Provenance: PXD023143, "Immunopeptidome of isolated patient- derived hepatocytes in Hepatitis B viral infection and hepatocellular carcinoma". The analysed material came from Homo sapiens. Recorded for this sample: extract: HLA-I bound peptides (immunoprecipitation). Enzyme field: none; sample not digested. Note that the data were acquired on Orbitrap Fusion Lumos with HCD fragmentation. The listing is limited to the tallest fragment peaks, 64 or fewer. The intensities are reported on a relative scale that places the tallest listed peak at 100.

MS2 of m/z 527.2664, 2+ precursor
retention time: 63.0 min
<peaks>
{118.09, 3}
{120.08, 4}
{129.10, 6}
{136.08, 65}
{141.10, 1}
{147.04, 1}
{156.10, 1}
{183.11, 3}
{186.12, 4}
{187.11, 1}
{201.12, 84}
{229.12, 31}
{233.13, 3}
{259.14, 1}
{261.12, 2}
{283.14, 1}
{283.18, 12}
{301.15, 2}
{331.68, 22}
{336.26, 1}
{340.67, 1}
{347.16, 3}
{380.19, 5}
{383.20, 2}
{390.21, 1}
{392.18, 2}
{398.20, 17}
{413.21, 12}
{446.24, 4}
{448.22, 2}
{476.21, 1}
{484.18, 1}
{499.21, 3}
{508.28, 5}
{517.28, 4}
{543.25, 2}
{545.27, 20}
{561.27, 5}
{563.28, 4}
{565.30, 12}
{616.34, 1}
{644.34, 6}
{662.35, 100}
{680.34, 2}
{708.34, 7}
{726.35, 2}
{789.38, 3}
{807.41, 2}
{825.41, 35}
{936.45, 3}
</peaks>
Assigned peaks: y1 +V 118.09, y4 +KDF 508.28, y5 +G 565.30, y6 +P 662.35, y6++ 331.68, y7 +Y 825.41, y7++ 413.21, b2 +DI 229.12, b3 +Y 392.18, b7 789.38, b8 +F 936.45, y6-H2O 644.34, y7-H2O 807.41, a2 201.12, GK internal 186.12, YP-CO internal 233.13, YP internal 261.12, PGK internal 283.18, GKD internal 301.15, PGKD internal 398.20, YPGK internal 446.24, GKDF internal 448.22, PGKDF internal 545.27, imm F 120.08, imm Y 136.08
Sequences that fit:
* DIYPGKDFV (confidence 0.99)
Modified residues: none | Chemical formula: C50H72N10O15 | Monoisotopic mass: 1052.5179 Da | Mass error: +0.4 ppm | Backbone bonds with an ion: 6 of 8 | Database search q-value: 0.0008 | Protein match: Kininogen-1 (KNG1, P01042) | Precursor neutral mass: 1052.518 Da | Order not shown by the fragments: D1-I2, K6-D7